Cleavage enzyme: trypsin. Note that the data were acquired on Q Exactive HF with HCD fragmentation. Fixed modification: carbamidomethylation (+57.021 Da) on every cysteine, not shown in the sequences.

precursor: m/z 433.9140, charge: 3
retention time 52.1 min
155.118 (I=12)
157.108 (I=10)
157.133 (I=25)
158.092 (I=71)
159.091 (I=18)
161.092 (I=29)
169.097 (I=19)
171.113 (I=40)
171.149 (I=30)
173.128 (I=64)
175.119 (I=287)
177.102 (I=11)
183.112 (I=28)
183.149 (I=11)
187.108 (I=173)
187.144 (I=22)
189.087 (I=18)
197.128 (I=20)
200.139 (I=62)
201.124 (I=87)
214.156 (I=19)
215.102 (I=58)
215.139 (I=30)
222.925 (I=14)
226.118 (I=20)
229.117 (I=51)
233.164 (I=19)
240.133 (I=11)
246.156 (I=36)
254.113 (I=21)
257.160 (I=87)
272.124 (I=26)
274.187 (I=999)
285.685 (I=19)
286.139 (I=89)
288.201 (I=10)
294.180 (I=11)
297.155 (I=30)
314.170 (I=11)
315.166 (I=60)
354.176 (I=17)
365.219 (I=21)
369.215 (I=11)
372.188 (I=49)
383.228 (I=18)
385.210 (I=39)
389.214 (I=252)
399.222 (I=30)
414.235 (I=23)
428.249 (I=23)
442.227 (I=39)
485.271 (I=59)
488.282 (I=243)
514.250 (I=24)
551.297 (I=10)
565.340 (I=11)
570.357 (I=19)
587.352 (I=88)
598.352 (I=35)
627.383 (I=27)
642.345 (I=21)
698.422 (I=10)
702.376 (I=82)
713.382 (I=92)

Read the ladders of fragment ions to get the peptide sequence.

Since the precursor at m/z 433.9140 has charge 3+, its neutral mass is 1298.720 Da.

Series: y; read from: C-terminus; start: water plus a proton (19.018):
y1 175.119: +156.101 = R
y2 274.187: +99.068 = V
y3 389.214: +115.027 = D
y4 488.282: +99.068 = V
y5 587.352: +99.070 = V
y6 702.376: +115.024 = D
Gap between the last y ion and the whole peptide (MH+): 597.35 = a gap that this step does not resolve

b ions: N-terminus first, starting mass one proton (1.007):
b2 200.139: +199.132 = a gap consistent with A + K
b3 315.166: +115.027 = D
b4 428.249: +113.083 = L/I
b5 485.271: +57.022 = G
b6 598.352: +113.081 = L/I
b7 713.382: +115.030 = D

What the steps support is (199.132 Da)DLGLDVVDVR; they leave the rest open. Mass does not tell L from I, so L stands for either.

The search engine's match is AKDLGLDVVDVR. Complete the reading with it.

199.132: AK, 199.132 by calculation
Peptide mass: 1298.719 Da (calculated).

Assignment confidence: 99%
Identified fragments: y2 at 274.187; y1 at 175.119; y3 at 389.214; y4 at 488.282; int(DV-CO) at 187.108; b7 at 713.382; int(DLG) at 286.139; y5 at 587.352; y2-NH3 at 257.160; int(DL-CO) at 201.124; y6 at 702.376; y1-NH3 at 158.092; b2 at 200.139; b3 at 315.166; b5 at 485.271; int(DV) at 215.102; int(DL) at 229.117; y3-NH3 at 372.188; int(LG) at 171.113; int(GLDV) at 385.210; b6 at 598.352; int(DLGL) at 399.222; b3-H2O at 297.155; b2-NH3 at 183.112; b4 at 428.249; int(KDLG) at 414.235; a6 at 570.357; int(DVV) at 314.170; y5++ at 294.180; y1-H2O at 157.108